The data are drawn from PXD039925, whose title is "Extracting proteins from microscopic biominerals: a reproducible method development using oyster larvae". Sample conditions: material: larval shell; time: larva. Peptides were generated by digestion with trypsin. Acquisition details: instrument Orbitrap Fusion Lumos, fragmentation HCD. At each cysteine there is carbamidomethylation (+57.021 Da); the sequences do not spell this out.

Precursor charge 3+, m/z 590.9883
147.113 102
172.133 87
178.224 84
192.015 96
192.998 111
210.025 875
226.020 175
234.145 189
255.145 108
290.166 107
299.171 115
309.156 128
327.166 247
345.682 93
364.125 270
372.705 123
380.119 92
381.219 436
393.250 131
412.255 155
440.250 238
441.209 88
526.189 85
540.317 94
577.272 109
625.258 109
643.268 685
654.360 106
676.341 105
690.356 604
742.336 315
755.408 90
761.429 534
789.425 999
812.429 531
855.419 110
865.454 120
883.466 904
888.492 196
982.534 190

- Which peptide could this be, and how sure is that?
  {"LYREQVVAGTNFFVK": "very high"}

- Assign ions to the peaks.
  y1 = 147.113 | b5^2 = 345.682 | y3 = 393.250 | y4 = 540.317 | int. YREQ = 577.272 | y5 = 654.360 | b5 = 690.356 | y6 = 755.408 | a6 = 761.429 | b6 = 789.425 | y7 = 812.429 | y8-H2O = 865.454 | y8 = 883.466 | b7 = 888.492 | y9 = 982.534

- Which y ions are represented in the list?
  y1, y3, y4, y5, y6, y7, y8 and y9.

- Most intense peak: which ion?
  The signal at m/z 789.425 corresponds to b6, namely the first 6 residues (LYREQV), charge 1+.

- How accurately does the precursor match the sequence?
  The m/z calculates to 590.9894, so the error is -1.9 ppm.

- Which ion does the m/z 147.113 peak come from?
  The signal at m/z 147.113 corresponds to y1, namely the last residue (K), charge 1+.